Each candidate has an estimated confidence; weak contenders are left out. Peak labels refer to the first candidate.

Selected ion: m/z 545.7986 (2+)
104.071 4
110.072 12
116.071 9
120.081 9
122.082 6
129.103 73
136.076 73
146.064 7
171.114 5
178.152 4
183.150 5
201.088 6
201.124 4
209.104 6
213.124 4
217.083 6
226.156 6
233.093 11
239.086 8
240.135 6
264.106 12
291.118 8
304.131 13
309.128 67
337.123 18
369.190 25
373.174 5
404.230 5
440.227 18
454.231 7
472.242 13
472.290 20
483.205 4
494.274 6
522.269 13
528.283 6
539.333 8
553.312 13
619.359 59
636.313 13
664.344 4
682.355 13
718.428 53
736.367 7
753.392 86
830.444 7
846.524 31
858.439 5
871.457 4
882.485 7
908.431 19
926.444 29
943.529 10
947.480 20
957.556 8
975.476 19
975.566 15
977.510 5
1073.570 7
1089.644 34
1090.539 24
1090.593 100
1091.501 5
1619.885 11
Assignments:
mz,ion
1090.593,precursor
619.359,y5
718.428,y6
846.524,y7
472.290,y4
975.566,y8
472.242,b4
120.081,Imm-F
957.556,y8-H2O
454.231,b4-H2O
217.083,a2
373.174,b3
201.124,y2-H2O
Candidates:
* DEKVFPRSI (confident, 99%)
Calculated mass: 1089.5819 Da; Precursor error: +0.7 ppm; Share of listed intensity explained: 29%; From protein: Endoplasmic reticulum transmembrane helix translocase (ATP13A1, Q9HD20); Location: 605-613; Neutral mass: 1089.583 Da; Residues the ladder does not order: P6-I9

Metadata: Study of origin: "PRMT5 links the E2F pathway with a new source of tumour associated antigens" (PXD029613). The specimen is from Homo sapiens. Recorded for this sample: strain: HCT116; material: colon cancer cells. The workflow contained no protease digestion step. Source instrument: Orbitrap Fusion Lumos.